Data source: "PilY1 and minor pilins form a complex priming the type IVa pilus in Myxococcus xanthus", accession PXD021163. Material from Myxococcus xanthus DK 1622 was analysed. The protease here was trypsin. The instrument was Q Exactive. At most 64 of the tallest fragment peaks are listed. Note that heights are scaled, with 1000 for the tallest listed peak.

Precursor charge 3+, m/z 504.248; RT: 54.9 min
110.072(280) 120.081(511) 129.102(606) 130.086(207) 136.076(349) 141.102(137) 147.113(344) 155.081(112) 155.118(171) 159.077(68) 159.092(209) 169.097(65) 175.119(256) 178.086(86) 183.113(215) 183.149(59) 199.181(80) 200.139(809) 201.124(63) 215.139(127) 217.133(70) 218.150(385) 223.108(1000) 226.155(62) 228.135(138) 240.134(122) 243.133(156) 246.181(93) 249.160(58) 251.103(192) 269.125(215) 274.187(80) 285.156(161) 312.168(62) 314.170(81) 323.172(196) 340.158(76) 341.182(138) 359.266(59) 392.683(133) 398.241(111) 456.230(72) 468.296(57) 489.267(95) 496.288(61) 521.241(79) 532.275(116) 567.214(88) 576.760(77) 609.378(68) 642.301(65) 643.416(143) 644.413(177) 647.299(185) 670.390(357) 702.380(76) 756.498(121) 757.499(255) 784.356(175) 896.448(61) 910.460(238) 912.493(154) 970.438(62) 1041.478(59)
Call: NLLEAWHDAQDAK
Est. probability: 99%
Formula: C66H99N19O22 | Matched intensity: 36% | Source protein: Biosynthetic arginine decarboxylase (speA, Q1D8R4) | Observed mass: 1509.722 Da
Ions assigned:
110.072(280) [imm. H] 120.081(511) [none] 129.102(606) [y1-H2O] 130.086(207) [y1-NH3] 136.076(349) [none] 141.102(137) [none] 147.113(344) [y1] 155.081(112) [none] 155.118(171) [none] 159.077(68) [none] 159.092(209) [imm. W] 169.097(65) [none] 175.119(256) [none] 178.086(86) [none] 183.113(215) [none] 183.149(59) [none] 199.181(80) [none] 200.139(809) [a2] 201.124(63) [y2-NH3] 215.139(127) [none] 217.133(70) [none] 218.150(385) [y2] 223.108(1000) [none] 226.155(62) [none] 228.135(138) [b2] 240.134(122) [none] 243.133(156) [none] 246.181(93) [none] 249.160(58) [none] 251.103(192) [none] 269.125(215) [none] 274.187(80) [none] 285.156(161) [none] 312.168(62) [none] 314.170(81) [int. LEA] 323.172(196) [none] 340.158(76) [none] 341.182(138) [none] 359.266(59) [none] 392.683(133) [y7++] 398.241(111) [none] 456.230(72) [none] 468.296(57) [none] 489.267(95) [none] 496.288(61) [none] 521.241(79) [y9++] 532.275(116) [y5] 567.214(88) [none] 576.760(77) [y10-H2O++] 609.378(68) [none] 642.301(65) [y11++] 643.416(143) [none] 644.413(177) [none] 647.299(185) [y6] 670.390(357) [none] 702.380(76) [none] 756.498(121) [none] 757.499(255) [none] 784.356(175) [y7] 896.448(61) [none] 910.460(238) [none] 912.493(154) [none] 970.438(62) [y8] 1041.478(59) [y9]